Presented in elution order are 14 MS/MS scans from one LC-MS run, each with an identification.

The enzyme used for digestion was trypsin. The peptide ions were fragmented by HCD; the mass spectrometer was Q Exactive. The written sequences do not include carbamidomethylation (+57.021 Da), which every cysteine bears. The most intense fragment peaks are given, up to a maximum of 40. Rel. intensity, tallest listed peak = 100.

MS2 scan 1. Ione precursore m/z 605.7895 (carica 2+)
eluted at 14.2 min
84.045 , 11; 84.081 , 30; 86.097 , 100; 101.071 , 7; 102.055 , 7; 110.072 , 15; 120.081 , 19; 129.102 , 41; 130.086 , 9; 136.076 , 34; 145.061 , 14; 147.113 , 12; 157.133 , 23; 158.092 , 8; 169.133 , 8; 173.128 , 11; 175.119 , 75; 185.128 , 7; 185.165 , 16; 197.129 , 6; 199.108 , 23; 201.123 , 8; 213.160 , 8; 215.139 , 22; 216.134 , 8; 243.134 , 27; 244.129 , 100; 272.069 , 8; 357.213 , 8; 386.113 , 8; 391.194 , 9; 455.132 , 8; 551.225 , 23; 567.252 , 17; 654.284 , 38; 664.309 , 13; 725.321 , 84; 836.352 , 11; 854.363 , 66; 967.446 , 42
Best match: SGVLEASYNDR
Estimated confidence: 0.99
Order taken from the database: S1-G2, Y8-D10
Annotated peaks: 86.097 -> imm L/I, 244.129 -> b3+, 725.321 -> y6+, 175.119 -> y1+, 854.363 -> y7+, 967.446 -> y8+, 654.284 -> y5+, 136.076 -> imm Y, 243.134 -> internal LE, 215.139 -> internal LE-CO, 567.252 -> y4+, 185.165 -> internal VL-CO, 145.061 -> b2+, 84.045 -> imm E-H2O, 836.352 -> y7-H2O+, 357.213 -> b4+, 216.134 -> a3+, 213.160 -> internal VL, 158.092 -> y1-NH3+, 102.055 -> imm E

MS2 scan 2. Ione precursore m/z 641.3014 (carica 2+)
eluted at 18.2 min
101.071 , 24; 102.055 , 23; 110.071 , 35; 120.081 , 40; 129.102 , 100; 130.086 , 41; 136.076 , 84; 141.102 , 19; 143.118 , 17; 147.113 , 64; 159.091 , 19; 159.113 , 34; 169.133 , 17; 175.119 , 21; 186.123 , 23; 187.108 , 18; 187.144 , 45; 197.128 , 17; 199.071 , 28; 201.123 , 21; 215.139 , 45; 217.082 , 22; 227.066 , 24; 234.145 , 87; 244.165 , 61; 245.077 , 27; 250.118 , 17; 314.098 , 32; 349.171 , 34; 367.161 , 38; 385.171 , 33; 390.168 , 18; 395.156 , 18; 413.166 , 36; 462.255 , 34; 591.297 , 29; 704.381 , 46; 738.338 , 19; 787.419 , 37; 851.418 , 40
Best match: EDSVM(+15.99)LELDSK
Estimated confidence: 0.99
Order taken from the database: E1-D2, S3-V4
Annotated peaks: 129.102 -> y1-H2O+, 234.145 -> y2+, 147.113 -> y1+, 704.381 -> y6+, 130.086 -> y1-NH3+, 851.418 -> y7+, 787.419 -> y7-CH4SO+, 413.166 -> b4-H2O+, 462.255 -> y4+, 349.171 -> y3+, 314.098 -> b3-H2O+, 591.297 -> y5+, 245.077 -> b2+, 227.066 -> b2-H2O+, 102.055 -> a1+, 217.082 -> a2+, 390.168 -> internal M(+15.99)LE

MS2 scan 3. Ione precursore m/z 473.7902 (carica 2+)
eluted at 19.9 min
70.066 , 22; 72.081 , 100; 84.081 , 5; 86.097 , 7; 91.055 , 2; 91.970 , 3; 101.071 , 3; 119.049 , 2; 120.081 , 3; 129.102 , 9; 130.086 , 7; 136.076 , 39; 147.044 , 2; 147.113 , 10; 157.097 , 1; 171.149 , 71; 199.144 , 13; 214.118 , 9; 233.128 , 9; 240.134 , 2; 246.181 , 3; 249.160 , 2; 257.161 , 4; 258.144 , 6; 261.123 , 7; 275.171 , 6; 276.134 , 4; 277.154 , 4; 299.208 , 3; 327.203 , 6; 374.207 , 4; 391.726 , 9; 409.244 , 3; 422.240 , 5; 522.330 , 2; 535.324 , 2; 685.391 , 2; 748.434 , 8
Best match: VVGGVLFQK
Estimated confidence: 0.99
Order taken from the database: G3-V5
Annotated peaks: 72.081 -> imm V, 171.149 -> a2+, 199.144 -> b2+, 147.113 -> y1+, 214.118 -> internal VGG, 129.102 -> y1-H2O+, 748.434 -> y7+, 86.097 -> imm L/I, 130.086 -> y1-NH3+, 327.203 -> internal GGVL, 258.144 -> y2-NH3+, 275.171 -> y2+, 422.240 -> y3+, 84.081 -> imm K-NH3, 257.161 -> y2-H2O+, 276.134 -> internal FQ, 120.081 -> imm F, 101.071 -> imm Q, 535.324 -> y4+, 157.097 -> internal VG

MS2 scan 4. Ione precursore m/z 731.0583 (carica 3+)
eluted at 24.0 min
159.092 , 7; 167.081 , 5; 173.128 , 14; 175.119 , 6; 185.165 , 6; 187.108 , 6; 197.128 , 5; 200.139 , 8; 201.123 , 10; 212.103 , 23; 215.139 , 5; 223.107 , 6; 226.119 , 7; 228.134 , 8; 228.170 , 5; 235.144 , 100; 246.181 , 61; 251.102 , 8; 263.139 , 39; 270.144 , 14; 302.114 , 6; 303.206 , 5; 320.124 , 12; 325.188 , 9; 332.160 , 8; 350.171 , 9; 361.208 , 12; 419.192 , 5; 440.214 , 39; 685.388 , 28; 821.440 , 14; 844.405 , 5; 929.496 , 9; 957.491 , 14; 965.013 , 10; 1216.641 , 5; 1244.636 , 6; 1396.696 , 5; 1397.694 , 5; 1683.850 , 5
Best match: VYSSLGAGYRPQNIPNLDVK
Estimated confidence: 0.90
Order taken from the database: V1-Y2, S4-L5, G6-I14, P15-L17, V19-K20
Annotated peaks: 235.144 -> a2+, 246.181 -> y2+, 263.139 -> b2+, 440.214 -> internal PNLD, 685.388 -> y6+, 212.103 -> internal PN, 821.440 -> y15++, 173.128 -> internal SL-CO, 361.208 -> y3+, 965.013 -> y18++, 201.123 -> internal SL, 325.188 -> internal NIP, 350.171 -> b3+, 251.102 -> internal YS, 332.160 -> b3-H2O+, 228.134 -> internal NI, 200.139 -> internal NI-CO, 226.119 -> internal PQ, 223.107 -> internal YS-CO, 228.170 -> y2-H2O+, 419.192 -> b4-H2O+

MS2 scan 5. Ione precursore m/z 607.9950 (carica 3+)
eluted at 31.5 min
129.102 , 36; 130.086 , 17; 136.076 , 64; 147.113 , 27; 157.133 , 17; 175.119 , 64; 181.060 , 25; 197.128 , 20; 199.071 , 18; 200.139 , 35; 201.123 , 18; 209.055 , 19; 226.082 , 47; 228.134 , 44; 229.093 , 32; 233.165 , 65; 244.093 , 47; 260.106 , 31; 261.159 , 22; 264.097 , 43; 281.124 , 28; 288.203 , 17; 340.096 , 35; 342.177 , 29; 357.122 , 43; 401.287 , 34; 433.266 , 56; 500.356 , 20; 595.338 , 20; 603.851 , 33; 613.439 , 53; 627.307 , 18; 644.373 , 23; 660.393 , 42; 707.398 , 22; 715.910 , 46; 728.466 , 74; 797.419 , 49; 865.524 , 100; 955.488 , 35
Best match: ENMQLNNIHDLVLIR
Estimated confidence: 0.99
Order taken from the database: E1-N2, M3-Q4, N6-I8
Annotated peaks: 865.524 -> y7+, 728.466 -> y6+, 175.119 -> y1+, 433.266 -> y7++, 613.439 -> y5+, 226.082 -> b2-H2O+, 244.093 -> b2+, 715.910 -> y12-NH3++, 228.134 -> internal LN, 357.122 -> b3-H2O+, 660.393 -> y11++, 200.139 -> internal LN-CO, 401.287 -> y3+, 603.851 -> y10++, 229.093 -> internal NN, 260.106 -> internal MQ, 342.177 -> internal LNN, 500.356 -> y4+, 595.338 -> y10-NH3++, 288.203 -> y2+

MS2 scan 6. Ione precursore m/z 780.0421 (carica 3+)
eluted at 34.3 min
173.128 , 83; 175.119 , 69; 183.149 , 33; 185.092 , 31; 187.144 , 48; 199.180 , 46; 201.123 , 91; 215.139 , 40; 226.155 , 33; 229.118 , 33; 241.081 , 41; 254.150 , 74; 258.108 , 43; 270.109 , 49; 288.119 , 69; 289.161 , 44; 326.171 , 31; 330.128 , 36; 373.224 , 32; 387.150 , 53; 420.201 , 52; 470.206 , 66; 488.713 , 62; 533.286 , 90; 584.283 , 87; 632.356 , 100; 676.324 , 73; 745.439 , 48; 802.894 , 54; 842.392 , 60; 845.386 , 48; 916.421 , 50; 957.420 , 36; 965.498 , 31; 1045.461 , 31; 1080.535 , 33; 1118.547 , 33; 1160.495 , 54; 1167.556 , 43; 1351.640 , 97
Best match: SLQEEFPGVPSPLDAAVECHR
Estimated confidence: 0.90
Order taken from the database: S1-L2, Q3-F6, P7-V9, P10-S11, P12-L13, A15-H20
Annotated peaks: 1351.640 -> y12+, 201.123 -> b2+, 584.283 -> y10++, 173.128 -> a2+, 254.150 -> internal PGV, 676.324 -> y12++, 175.119 -> y1+, 470.206 -> y8-H2O++, 842.392 -> y7+, 802.894 -> y15++, 387.150 -> internal QEE, 258.108 -> internal DAA, 1167.556 -> y10+, 957.420 -> y8+, 326.171 -> internal PLD

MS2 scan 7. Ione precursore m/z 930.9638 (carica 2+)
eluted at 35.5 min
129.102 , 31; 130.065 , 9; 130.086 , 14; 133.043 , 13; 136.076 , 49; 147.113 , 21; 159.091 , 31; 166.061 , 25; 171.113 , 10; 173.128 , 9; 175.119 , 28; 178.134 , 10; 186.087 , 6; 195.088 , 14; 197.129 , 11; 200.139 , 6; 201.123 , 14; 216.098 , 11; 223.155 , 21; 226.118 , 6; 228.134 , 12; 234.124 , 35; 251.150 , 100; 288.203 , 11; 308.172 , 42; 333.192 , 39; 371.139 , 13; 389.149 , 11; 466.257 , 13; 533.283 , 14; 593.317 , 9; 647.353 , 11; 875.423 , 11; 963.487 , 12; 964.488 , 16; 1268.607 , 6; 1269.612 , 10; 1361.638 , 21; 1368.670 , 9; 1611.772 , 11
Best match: LHGWVSQQMFSNIWK
Estimated confidence: 0.85
Order taken from the database: L1-H2, W4-V5, S6-F10, S11-I13
Annotated peaks: 251.150 -> b2+, 308.172 -> b3+, 333.192 -> y2+, 129.102 -> y1-H2O+, 159.091 -> imm W, 147.113 -> y1+, 223.155 -> a2+, 130.086 -> y1-NH3+, 647.353 -> y5+, 593.317 -> b5+, 1268.607 -> y10+

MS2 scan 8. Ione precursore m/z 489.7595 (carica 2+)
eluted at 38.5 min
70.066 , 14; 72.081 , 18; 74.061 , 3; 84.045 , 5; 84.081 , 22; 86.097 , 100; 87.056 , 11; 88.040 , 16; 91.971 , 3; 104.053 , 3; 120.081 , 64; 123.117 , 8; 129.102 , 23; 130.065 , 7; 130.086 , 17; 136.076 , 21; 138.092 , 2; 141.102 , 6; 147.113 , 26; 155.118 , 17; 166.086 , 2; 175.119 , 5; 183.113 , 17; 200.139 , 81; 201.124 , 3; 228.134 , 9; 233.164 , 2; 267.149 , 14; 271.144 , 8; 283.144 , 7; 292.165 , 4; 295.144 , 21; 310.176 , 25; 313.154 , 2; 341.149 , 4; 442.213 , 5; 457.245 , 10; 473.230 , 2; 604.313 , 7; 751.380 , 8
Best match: NLFFFYK
Estimated confidence: 0.99
Order taken from the database: N1-L2
Annotated peaks: 86.097 -> imm L/I, 200.139 -> a2+, 120.081 -> imm F, 147.113 -> y1+, 310.176 -> y2+, 129.102 -> y1-H2O+, 84.081 -> imm K-NH3, 295.144 -> internal FF, 136.076 -> imm Y, 130.086 -> y1-NH3+, 267.149 -> internal FF-CO, 87.056 -> a1+, 457.245 -> y3+, 228.134 -> b2+, 751.380 -> y5+, 604.313 -> y4+, 442.213 -> internal FFF, 292.165 -> y2-H2O+

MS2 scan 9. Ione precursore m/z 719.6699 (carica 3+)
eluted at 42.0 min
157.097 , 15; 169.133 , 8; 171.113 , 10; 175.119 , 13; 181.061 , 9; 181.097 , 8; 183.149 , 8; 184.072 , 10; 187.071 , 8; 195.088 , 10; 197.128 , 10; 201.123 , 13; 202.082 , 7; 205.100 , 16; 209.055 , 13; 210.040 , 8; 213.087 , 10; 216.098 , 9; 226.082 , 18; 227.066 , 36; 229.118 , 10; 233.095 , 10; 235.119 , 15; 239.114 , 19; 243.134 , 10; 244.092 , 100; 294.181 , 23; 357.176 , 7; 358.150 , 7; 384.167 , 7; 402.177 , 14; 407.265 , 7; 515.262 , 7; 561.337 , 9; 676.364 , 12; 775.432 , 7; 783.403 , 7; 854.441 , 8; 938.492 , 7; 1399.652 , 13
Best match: DQIYTHPTMSEAFNDLFK
Estimated confidence: 0.90
Order taken from the database: D1-Q2, Y4-H6, P7-E11, F13-D15, F17-K18
Annotated peaks: 244.092 -> b2+, 227.066 -> b2-NH3+, 294.181 -> y2+, 239.114 -> internal TH, 226.082 -> b2-H2O+, 205.100 -> internal TM-CO, 235.119 -> internal HP, 402.177 -> internal YTH, 201.123 -> internal DL-CO, 1399.652 -> y12+, 229.118 -> internal DL, 233.095 -> internal TM, 216.098 -> a2+, 854.441 -> y7+, 407.265 -> y3+, 357.176 -> b3+, 515.262 -> internal IYTH, 384.167 -> internal YTH-H2O, 783.403 -> y6+

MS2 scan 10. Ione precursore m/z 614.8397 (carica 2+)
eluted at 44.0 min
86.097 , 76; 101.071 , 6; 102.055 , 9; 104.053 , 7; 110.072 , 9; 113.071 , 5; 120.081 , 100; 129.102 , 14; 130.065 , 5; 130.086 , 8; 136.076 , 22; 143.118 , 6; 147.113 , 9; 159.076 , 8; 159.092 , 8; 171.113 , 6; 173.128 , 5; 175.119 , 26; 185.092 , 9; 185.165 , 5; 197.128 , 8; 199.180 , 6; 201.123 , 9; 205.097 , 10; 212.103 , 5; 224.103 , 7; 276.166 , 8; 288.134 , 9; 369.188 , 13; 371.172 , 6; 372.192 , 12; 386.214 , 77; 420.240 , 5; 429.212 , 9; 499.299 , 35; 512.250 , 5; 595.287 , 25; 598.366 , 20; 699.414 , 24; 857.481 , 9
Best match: (-17.03)-QIFGTTVIPNR
Estimated confidence: 0.99
Order taken from the database: Q1-F3, P9-N10
Annotated peaks: 120.081 -> imm F, 386.214 -> y3+, 86.097 -> imm L/I, 499.299 -> y4+, 175.119 -> y1+, 699.414 -> y6+, 598.366 -> y5+, 369.188 -> y3-NH3+, 372.192 -> b3+, 205.097 -> internal FG, 857.481 -> y8+, 201.123 -> internal TV, 429.212 -> b4+, 159.076 -> internal GT, 197.128 -> a2+, 101.071 -> imm Q, 212.103 -> internal PN, 173.128 -> internal TV-CO, 420.240 -> y8-H2O++, 512.250 -> b5-H2O+

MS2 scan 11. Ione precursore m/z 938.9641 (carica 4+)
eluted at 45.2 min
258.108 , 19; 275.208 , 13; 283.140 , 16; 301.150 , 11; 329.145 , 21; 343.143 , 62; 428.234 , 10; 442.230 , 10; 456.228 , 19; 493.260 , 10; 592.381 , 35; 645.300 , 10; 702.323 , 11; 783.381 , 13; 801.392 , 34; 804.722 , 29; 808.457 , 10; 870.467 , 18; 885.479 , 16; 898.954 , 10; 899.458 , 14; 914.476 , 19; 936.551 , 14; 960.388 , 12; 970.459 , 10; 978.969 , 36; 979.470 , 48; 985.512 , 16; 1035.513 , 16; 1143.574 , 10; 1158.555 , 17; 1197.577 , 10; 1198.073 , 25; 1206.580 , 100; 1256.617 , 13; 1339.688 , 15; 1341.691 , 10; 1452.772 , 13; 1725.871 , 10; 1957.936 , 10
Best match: AASAACLGVLAEQVPNMICASADLSNSDKTDGFLKK
Estimated confidence: 0.90
Order taken from the database: A1-A4, A5-L7, E12-V14, P15-M17, S21-D23, S25-D28, T30-D31, G32-L34
Annotated peaks: 1206.580 -> y22++, 343.143 -> internal PNM, 979.470 -> y18++ isotope, 978.969 -> y18++, 592.381 -> y5+, 801.392 -> b9+, 804.722 -> y22+++, 1198.073 -> y22-NH3++, 329.145 -> internal AEQ, 914.476 -> b10+, 258.108 -> internal EQ, 456.228 -> internal PNMI, 1035.513 -> y19++, 985.512 -> b11+, 283.140 -> b4-H2O+, 1339.688 -> y12+, 899.458 -> y17++ isotope, 936.551 -> y8+, 275.208 -> y2+, 783.381 -> b9-H2O+, 1452.772 -> y13+, 702.323 -> b8+, 301.150 -> b4+, 1197.577 -> y22-H2O++, 970.459 -> y18-NH3++, 898.954 -> y17++, 442.230 -> internal LAEQ, 1725.871 -> y16+, 1341.691 -> b14+, 645.300 -> b7+, 808.457 -> y7+

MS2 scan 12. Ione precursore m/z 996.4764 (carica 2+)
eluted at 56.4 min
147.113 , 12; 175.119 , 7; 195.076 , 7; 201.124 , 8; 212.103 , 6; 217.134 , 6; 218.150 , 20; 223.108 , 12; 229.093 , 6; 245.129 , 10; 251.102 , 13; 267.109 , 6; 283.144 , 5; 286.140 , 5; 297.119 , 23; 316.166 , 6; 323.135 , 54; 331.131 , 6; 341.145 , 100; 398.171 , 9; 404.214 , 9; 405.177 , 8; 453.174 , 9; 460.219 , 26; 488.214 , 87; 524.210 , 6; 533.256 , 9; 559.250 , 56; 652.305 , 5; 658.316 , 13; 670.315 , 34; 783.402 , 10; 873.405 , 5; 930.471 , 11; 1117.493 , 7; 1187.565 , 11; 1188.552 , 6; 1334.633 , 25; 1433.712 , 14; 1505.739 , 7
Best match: (-17.03)-QTQFAVFEQFIHEADAK
Estimated confidence: 0.99
Order taken from the database: Q1-Q3, E8-Q9, A14-D15
Annotated peaks: 341.145 -> b3+, 488.214 -> b4+, 559.250 -> b5+, 323.135 -> b3-H2O+, 670.315 -> y6+, 460.219 -> a4+, 1334.633 -> y11+, 218.150 -> y2+, 1433.712 -> y12+, 658.316 -> b6+, 147.113 -> y1+, 930.471 -> y8+, 1187.565 -> y10+, 783.402 -> y7+, 404.214 -> y4+, 453.174 -> internal HEAD, 533.256 -> y5+, 201.124 -> y2-NH3+, 405.177 -> internal FEQ, 195.076 -> b2-H2O+, 267.109 -> internal HE, 652.305 -> y6-H2O+

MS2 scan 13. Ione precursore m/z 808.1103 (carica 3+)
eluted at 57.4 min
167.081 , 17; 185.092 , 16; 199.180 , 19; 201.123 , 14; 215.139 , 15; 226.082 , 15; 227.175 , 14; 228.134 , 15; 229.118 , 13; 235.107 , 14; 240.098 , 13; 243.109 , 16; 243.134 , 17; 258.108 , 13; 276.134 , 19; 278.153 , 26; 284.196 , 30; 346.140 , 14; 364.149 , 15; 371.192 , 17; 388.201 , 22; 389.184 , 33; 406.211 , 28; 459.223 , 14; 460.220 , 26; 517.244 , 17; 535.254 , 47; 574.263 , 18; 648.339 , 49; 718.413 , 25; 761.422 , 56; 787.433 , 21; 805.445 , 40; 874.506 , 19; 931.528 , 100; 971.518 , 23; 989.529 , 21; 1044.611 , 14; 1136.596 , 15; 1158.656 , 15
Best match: KLDFTLSPSFQNLGLLIEQMK
Estimated confidence: 0.99
Order taken from the database: K1-L6, P8-S9, M20-K21
Annotated peaks: 931.528 -> y8+, 761.422 -> y6+, 648.339 -> y5+, 535.254 -> y4+, 805.445 -> b7+, 389.184 -> y3-NH3+, 284.196 -> internal LGL, 406.211 -> y3+, 278.153 -> y2+, 460.220 -> internal PSFQ, 718.413 -> b6+, 971.518 -> b9-H2O+, 388.201 -> y3-H2O+, 989.529 -> b9+, 787.433 -> b7-H2O+, 874.506 -> y7+, 199.180 -> internal LL-CO, 276.134 -> internal FQ, 574.263 -> internal PSFQN, 167.081 -> internal SP-H2O, 371.192 -> internal IEQ, 517.244 -> y4-H2O+, 243.134 -> internal IE, 185.092 -> internal SP, 243.109 -> internal QN, 1136.596 -> b10+, 215.139 -> internal TL, 228.134 -> internal NL, 364.149 -> internal DFT, 1158.656 -> y10+, 201.123 -> internal LS, 235.107 -> internal SF, 227.175 -> internal LL, 1044.611 -> y9+, 346.140 -> internal DFT-H2O, 258.108 -> internal EQ, 229.118 -> internal LD, 240.098 -> internal EQ-H2O

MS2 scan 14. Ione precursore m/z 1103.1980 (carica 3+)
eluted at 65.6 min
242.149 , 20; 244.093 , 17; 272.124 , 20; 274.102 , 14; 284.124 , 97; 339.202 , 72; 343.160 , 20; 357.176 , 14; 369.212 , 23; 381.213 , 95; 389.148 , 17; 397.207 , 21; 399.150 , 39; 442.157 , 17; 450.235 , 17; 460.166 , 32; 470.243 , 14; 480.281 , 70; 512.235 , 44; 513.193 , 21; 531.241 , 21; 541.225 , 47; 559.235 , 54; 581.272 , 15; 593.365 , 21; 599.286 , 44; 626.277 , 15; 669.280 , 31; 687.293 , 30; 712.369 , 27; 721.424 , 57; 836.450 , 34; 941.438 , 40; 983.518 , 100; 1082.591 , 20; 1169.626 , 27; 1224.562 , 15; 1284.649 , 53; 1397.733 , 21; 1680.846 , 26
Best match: DATDGVQPIQMEINDPADIDSVFDGAIVYAK
Estimated confidence: 0.90
Order taken from the database: D1-G5, P8-D15, P16-D18, G25-A26, Y29-K31
Annotated peaks: 983.518 -> y9+, 284.124 -> internal DPA, 381.213 -> y3+, 339.202 -> internal QPI, 480.281 -> y4+, 721.424 -> y7+, 559.235 -> b6+, 1284.649 -> y12+, 541.225 -> b6-H2O+, 599.286 -> internal PIQME, 512.235 -> internal PADID, 399.150 -> internal DPAD, 836.450 -> y8+, 460.166 -> b5+, 669.280 -> b7-H2O+, 687.293 -> b7+, 712.369 -> internal PIQMEI, 1169.626 -> y11+, 1680.846 -> y16+, 593.365 -> y5+, 397.207 -> internal PADI, 1397.733 -> y13+, 531.241 -> a6+, 343.160 -> internal IND, 1082.591 -> y10+, 242.149 -> internal IQ, 272.124 -> internal DGV, 244.093 -> internal DGA, 442.157 -> b5-H2O+, 389.148 -> internal QME, 357.176 -> internal EIN, 470.243 -> internal PIQM, 274.102 -> internal TDG